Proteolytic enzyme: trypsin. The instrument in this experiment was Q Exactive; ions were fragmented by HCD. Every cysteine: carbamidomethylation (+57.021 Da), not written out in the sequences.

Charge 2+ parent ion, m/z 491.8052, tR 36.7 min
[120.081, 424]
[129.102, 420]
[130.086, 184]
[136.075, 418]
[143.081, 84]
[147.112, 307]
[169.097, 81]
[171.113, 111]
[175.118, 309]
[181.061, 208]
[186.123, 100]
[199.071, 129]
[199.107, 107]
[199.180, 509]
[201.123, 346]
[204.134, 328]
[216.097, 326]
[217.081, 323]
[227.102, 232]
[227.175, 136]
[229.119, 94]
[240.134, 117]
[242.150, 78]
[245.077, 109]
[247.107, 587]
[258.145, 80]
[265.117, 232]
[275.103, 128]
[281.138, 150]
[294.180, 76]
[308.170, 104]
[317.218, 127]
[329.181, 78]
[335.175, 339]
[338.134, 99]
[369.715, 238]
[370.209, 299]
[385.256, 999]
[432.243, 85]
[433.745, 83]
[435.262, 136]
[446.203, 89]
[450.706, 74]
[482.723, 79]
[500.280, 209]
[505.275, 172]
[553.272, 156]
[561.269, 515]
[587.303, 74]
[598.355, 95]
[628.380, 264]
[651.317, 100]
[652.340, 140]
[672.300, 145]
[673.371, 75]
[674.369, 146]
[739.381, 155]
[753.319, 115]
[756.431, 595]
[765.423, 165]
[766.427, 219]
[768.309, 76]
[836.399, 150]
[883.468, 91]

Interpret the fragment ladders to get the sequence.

The precursor is at m/z 491.8052, its charge is 2+, and its neutral mass is 981.596 Da.

The y ions, taken from the C-terminus, build up from water plus a proton (19.018):
y1 175.118: +156.100 = R
y3 385.256: +210.138 = a gap that fits L/I + P (order open)
y4 500.280: +115.024 = D
y5 628.380: +128.100 = K
y6 756.431: +128.051 = Q
Subtract the last y ion from the whole peptide (MH+): 226.17 = perhaps L/I + L/I

b ions: N-terminus first, starting mass one proton (1.007):
b2 227.175: +226.168 = perhaps L/I + L/I
b? 598.355: +371.180 = a stretch that the mass alone does not identify
Between the last b ion and the whole peptide (MH+ - H2O): 366.24 = a stretch that the mass alone does not identify

Reading, N- to C-terminus: <gap 226.168>QKD<gap 210.138>R (unresolved stretches are given as masses).

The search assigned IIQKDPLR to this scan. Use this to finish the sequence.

II accounts for the 226.168 gap (calc. 226.168).
PL accounts for the 210.138 gap (calc. 210.137).
The peptide's calculated mass is 981.597 Da.

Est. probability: 99%
Peak annotations: y1+ at 175.118; y3+ at 385.256; y4+ at 500.280; y5+ at 628.380; y6+ at 756.431; y7++ at 435.262; b2+ at 227.175; b5+ at 598.355; y6-H2O++ at 369.715; y6-NH3++ at 370.209; a2+ at 199.180